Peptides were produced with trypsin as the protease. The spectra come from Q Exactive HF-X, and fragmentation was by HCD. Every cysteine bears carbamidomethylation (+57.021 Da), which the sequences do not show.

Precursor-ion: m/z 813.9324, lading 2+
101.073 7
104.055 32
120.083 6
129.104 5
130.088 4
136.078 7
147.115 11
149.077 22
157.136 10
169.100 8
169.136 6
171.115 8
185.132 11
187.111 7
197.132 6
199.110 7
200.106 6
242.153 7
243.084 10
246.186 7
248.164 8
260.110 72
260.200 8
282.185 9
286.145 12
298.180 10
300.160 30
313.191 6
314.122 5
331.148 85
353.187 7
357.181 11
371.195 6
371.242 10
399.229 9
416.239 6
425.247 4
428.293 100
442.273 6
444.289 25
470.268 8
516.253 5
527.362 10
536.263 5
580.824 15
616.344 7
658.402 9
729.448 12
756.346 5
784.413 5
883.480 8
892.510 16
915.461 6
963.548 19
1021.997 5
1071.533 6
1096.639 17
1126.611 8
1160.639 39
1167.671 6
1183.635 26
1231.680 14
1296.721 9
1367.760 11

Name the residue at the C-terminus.
Lysine, written K.

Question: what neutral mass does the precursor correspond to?
Neutral mass = 2 × (m/z − 1.00728) = 1625.850 Da.

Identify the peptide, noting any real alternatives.
#1 MQALGYAYAMVPAIK (99%)

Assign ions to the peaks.
y1+ 147.115
y2+ 260.200
y4+ 428.293
y5+ 527.362
y6+ 658.402
y7+ 729.448
y8+ 892.510
y9+ 963.548
y10+ 1126.611
y11+ 1183.635
y12+ 1296.721
y13+ 1367.760
b2+ 260.110
b3+ 331.148
y1-H2O+ 129.104
y1-NH3+ 130.088
b2-NH3+ 243.084
b3-NH3+ 314.122
internal AL-CO 157.136
internal PA 169.100
internal VP-CO 169.136
internal LG 171.115
internal AL 185.132
internal VP 197.132
internal QA 200.106
internal ALG 242.153
internal PAI 282.185
internal QAL 313.191
imm. Q 101.073
imm. M 104.055
imm. Y 136.078

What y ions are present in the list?
y1, y2, y4, y5, y6, y7, y8, y9, y10, y11, y12 and y13.

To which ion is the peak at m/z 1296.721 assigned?
The signal at m/z 1296.721 corresponds to y12+, namely the last 12 residues (LGYAYAMVPAIK), charge 1+.